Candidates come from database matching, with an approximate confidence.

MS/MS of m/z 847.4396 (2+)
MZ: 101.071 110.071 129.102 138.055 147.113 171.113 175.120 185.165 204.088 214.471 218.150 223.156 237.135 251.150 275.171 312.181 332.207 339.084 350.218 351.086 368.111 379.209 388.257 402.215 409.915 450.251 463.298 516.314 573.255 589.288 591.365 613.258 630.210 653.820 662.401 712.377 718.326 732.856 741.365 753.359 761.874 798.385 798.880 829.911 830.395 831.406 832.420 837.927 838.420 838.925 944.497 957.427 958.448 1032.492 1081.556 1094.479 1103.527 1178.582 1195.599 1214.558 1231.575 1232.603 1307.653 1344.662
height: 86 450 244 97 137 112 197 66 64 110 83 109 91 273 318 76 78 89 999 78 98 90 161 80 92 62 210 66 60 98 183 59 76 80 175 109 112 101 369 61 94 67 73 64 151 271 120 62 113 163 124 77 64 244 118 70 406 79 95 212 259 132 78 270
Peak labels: 147.113 y1 +K, 218.150 y2 +A, 275.171 y3 +G, 388.257 y4 +I, 516.314 y5 +Q, 1032.492 y10, 1103.527 y11 +A, 1231.575 y12 +Q, 1344.662 y13 +I, 741.365 y14++ +H, 350.218 b3 +IVH, 463.298 b4 +I, 591.365 b5 +Q, 662.401 b6 +A, 1178.582 b11, 653.820 b12++ +Q, 129.102 y1-H2O, 830.395 y8-NH3, 958.448 y9-NH3, 1214.558 y12-NH3, 732.856 y14-NH3++, 332.207 b3-H2O, 185.165 a2, 838.925 precursor-NH3++, 171.113 IG internal, 223.156 HI-CO internal, 237.135 VH internal, 251.150 HI internal, 379.209 HIQ internal, 101.071 Imm-Q, 110.071 Imm-H
Best match: IVHIQAGQC[Carbamidomethyl]GNQIGAK
Probability: 50%
Other candidates: IVHLQAGQC[Carbamidomethyl]GNQIGAK (confidence 50%)
The sequence fits with Ile and with Leu.

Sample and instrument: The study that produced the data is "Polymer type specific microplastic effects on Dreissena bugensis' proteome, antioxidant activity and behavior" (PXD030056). The sample under study is from Dreissena rostriformis bugensis. Enzymatic digestion was performed using trypsin. Analysis was carried out on Q Exactive HF-X.